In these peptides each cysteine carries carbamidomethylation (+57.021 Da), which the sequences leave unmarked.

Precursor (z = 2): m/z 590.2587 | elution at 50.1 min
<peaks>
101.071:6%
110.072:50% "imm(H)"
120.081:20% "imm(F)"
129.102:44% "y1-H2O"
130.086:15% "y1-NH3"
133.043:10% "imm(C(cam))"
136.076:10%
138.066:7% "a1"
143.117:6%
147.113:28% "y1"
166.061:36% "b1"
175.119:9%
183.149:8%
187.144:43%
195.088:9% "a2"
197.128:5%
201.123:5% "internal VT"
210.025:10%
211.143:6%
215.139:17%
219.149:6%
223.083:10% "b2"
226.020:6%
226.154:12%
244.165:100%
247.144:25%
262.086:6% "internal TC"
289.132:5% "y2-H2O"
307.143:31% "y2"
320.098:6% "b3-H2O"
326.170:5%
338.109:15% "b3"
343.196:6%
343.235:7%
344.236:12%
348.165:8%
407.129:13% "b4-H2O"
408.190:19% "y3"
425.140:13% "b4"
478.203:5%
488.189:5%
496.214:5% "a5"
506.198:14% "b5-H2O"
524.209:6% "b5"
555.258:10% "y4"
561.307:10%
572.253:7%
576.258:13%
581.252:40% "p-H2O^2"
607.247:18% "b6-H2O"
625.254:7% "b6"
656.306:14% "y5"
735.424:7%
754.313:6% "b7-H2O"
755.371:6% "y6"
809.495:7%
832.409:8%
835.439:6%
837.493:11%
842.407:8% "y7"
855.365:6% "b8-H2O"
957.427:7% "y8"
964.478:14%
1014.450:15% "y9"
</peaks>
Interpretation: (+27.99)-HGDSVTFTCK [highly likely]
Molecular formula: C49H74N14O18S
Calculated monoisotopic mass: 1178.5026 Da
Error: +0.2 ppm
Bond coverage: 9 of 9
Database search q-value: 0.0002
Measured neutral mass: 1178.503 Da
Residues the ladder does not order: none

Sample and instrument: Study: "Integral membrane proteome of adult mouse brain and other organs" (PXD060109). Derived from Mus musculus. The sample: genotype: wild type; material: spleen; extract: integral membrane fraction (carbonate-extracted); time: adult. The digest was prepared with trypsin.